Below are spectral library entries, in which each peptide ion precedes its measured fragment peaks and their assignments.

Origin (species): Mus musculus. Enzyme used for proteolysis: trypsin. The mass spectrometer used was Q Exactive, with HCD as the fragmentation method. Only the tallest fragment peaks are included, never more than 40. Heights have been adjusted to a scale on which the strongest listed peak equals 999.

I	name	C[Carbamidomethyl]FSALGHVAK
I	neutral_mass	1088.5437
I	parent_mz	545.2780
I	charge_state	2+
         m/z  intensidade   atribuição
--------------------------------------
     129.102          999       y1-H2O
     280.111          774           a2
     147.113          430           y1
     110.072          345       imm(H)
     805.429          341
     782.448          338           y8
     246.181          337
     133.043          212           a1
     130.087          193       y1-NH3
     175.119          183
     120.081          176       imm(F)
     185.164          170
     263.085          163
     511.298          132           y5
     706.361          126
     877.450          120
     173.092          115
     189.103          113
     308.106          103           b2
     202.108           96
     201.087           94
     624.382           94           y6
     101.071           93
     102.055           92
     338.146           89
     749.400           85
     395.137           84           b3
     695.419           84           y7
     565.310           83
     722.403           83
     141.102           80
     466.236           79
     218.150           78           y2
     240.170           77
     136.076           68
     478.277           67
     352.161           64
     345.165           63
     321.108           62
     201.124           59       y2-NH3
Assignment confidence: near certain, 99%

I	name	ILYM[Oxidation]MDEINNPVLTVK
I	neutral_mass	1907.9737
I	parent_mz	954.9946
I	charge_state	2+
         m/z  intensidade   atribuição
--------------------------------------
     227.175          999           b2
     656.434          762           y6
     347.229          729           y3
     199.180          700           a2
     136.076          655       imm(Y)
     884.519          620           y8
     230.081          602
    1241.676          540          y11
     460.313          513           y4
     390.239          443           b3
    1372.721          440          y12
     311.106          428 YM[Oxidation] internal
     147.113          415           y1
     997.611          369           y9
     246.181          336           y2
     770.479          306           y7
    1126.659          251
     129.102          174       y1-H2O
    1373.699          163
     557.172          162 YM[Oxidation]MD internal
     279.084          160 M[Oxidation]M internal
     424.188          158 LYM[Oxidation] internal
    1519.727          157
     219.112          156
     537.272          155           b4
     809.902          147
     130.086          146       y1-NH3
    1388.693          135
     442.145          132 YM[Oxidation]M internal
     345.216          132
    1455.732          129
     394.110          128 M[Oxidation]MD internal
     912.376          114           b7
     998.601          108
     203.085          107
     452.186          107
     393.248          103
     247.108           99
     169.134           98 PV-CO internal
     197.128           97  PV internal
Assignment confidence: very likely, 95%

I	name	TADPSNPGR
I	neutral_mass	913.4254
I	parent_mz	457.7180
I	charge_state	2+
         m/z  intensidade   atribuição
--------------------------------------
     627.320          999           y6
     145.097          719           a2
     120.081          613
     173.092          540           b2
     129.102          461
     314.164          318        y6 2+
     176.107          299
     221.128          280
     329.192          274           y3
     742.348          242           y7
     530.266          209           y5
     288.119          196           b3
     147.113          180
     101.071          144
     175.119          144           y1
     443.235          126           y4
     539.248          125
     249.123          110
     130.086          108
     667.304          104
     475.251          103
     110.071           98
     586.281           88
     325.152           84
     603.309           82
     704.352           79
     185.092           79  PS internal
     312.163           75       y3-NH3
     786.429           69
     127.050           67
     650.279           66
     585.295           64
     216.134           61
     240.097           60
     448.228           58
     231.112           57
     173.056           55
     768.345           52
     213.086           52  DP internal
     452.214           51
Assignment confidence: near certain, 99%

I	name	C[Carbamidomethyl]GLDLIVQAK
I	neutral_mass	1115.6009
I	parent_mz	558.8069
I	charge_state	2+
         m/z  intensidade   atribuição
--------------------------------------
     185.165          999
     903.513          458
     213.160          214
     218.059          161           b2
     519.277          149
     632.361          118
     129.102          107       y1-H2O
     445.276          102           y4
     254.150          100
     147.113           97           y1
     786.471           97           y7
     258.145           96
     120.081           83
     331.144           80           b3
     262.139           73
     133.043           73           a1
     175.119           71
     885.500           69
     745.446           65
     361.208           59
     346.208           52           y3
     127.050           52
     218.150           52           y2
     201.123           51       y2-NH3
     272.159           51
     270.181           50
     159.092           45
     136.076           44
     462.255           43
     671.447           42           y6
    1016.595           42
     130.086           41       y1-NH3
     446.170           40           b4
     525.301           39
     229.118           39
     110.071           38
     624.369           37
     353.219           36
     169.134           36
     228.133           35
Assignment confidence: near certain, 99%

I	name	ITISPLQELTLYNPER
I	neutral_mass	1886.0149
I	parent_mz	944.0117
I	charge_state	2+
         m/z  intensidade   atribuição
--------------------------------------
    1472.773          999          y12
     892.451          716           y7
     215.139          588           b2
     310.212          545       b3-H2O
     401.214          508           y3
     678.318          482           y5
     515.256          443           y4
    1262.640          429          y10
     791.399          429           y6
    1005.540          421           y8
     197.128          410       b2-H2O
    1134.574          401           y9
     339.202          345 PLQ internal
    1559.816          333          y13
     187.144          323           a2
     736.891          308       y12 2+
     201.123          284  IS internal
     302.171          223 TIS internal
     780.398          200       y13 2+
     211.144          198  PL internal
    1560.789          186
    1263.620          182
     175.119          170           y1
     183.149          168 PL-CO internal
     284.160          168 TIS-H2O internal
     468.242          164 PLQE internal
     415.255          155           b4
     728.380          148   y12-NH3 2+
     581.325          141 PLQEL internal
     120.081          139
    1375.706          125          y11
     298.176          123 ISP internal
     777.449           97
     555.276           96
     426.231           95 SPLQ internal
     258.109           91  QE internal
     795.464           80
     864.468           79       b8-H2O
     242.149           78  LQ internal
     664.359           77
Assignment confidence: near certain, 99%